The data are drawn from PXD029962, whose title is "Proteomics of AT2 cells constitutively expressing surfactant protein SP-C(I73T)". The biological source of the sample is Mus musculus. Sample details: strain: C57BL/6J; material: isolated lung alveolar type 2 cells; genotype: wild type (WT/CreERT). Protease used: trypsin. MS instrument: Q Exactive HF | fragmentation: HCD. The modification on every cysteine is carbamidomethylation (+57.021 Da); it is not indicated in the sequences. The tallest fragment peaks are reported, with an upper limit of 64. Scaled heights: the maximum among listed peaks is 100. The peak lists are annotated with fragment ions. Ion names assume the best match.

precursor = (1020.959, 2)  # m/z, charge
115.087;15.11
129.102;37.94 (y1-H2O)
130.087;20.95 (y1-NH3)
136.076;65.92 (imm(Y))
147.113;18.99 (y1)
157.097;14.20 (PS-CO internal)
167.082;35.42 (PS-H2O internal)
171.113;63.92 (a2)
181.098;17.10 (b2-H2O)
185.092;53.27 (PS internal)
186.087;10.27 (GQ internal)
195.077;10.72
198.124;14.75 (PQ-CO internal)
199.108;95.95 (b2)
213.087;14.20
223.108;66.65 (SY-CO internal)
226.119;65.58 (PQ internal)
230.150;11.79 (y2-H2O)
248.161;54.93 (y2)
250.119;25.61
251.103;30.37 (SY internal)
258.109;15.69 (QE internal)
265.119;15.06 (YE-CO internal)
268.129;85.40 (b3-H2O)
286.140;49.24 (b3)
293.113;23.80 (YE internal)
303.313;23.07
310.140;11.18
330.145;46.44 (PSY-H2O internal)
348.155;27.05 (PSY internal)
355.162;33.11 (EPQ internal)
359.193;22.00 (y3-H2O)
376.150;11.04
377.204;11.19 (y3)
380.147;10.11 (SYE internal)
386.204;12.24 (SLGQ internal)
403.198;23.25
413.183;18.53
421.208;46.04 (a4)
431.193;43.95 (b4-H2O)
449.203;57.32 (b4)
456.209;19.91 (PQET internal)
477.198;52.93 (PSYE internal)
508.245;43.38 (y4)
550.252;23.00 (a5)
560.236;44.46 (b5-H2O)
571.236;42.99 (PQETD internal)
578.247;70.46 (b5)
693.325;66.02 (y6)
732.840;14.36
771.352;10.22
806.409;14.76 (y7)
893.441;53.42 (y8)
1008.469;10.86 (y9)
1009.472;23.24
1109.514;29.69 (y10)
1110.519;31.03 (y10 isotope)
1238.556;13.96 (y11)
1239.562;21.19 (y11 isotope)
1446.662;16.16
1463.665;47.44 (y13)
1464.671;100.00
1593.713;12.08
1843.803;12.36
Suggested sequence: TPSYEPQETDSLGQMETK 99%
Mods: none
Chemical formula: C85H133N21O35S
Monoisotopic mass: 2039.8994 Da
Explained intensity: 84%
Protein match: Periplakin (Ppl, Q9R269)
Position in protein: 747-764
Residues the ladder does not order: T1-P2, P6-Q7, G13-Q14